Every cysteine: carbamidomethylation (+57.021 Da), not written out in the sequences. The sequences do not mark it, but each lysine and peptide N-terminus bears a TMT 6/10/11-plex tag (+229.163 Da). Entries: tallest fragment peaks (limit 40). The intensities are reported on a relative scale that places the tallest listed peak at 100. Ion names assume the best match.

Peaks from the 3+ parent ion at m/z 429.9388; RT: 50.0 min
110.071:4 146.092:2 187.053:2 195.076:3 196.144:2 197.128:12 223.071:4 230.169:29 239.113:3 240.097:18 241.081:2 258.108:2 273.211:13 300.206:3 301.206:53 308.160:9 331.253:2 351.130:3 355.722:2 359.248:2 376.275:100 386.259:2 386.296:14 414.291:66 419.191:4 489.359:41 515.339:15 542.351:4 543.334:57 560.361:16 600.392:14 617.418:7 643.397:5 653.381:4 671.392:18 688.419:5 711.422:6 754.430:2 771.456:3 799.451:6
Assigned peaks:
* 376.275 = y1 +K
* 489.359 = y2 +I
* 617.418 = y3 +Q
* 301.206 = b1 +A
* 414.291 = b2 +L
* 543.334 = b3 +E
* 671.392 = b4 +Q
* 799.451 = b5 +Q
* 359.248 = y1-17
* 600.392 = y3-17
* 653.381 = b4-18
* 273.211 = a1
* 386.296 = a2
* 515.339 = a3
* 643.397 = a4
* 771.456 = a5
* 240.097 = internal-EQ-18
* 258.108 = internal-EQ
* 230.169 = cleaved tag
Candidate: ALEQQIK 99%
Formula: C52[13C]8H104N12[15N]2O16
Theoretical neutral mass: 1286.7964 Da
Precursor mass error: -1.4 ppm
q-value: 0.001
Observed mass: 1286.795 Da
Order not fixed by the main ion series: none

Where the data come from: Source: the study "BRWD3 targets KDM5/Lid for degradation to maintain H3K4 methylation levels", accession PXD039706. Material from Drosophila melanogaster was analysed. The sample: material: embryos; time: 18-24 h after egg laying; extract: anti-HA immunoprecipitation; mixed conditions: BRWD3-HA IP and Oregon-R control IP, 3 replicates each. Digested with trypsin. Peptides were fragmented with HCD and the spectra were recorded on Orbitrap Fusion.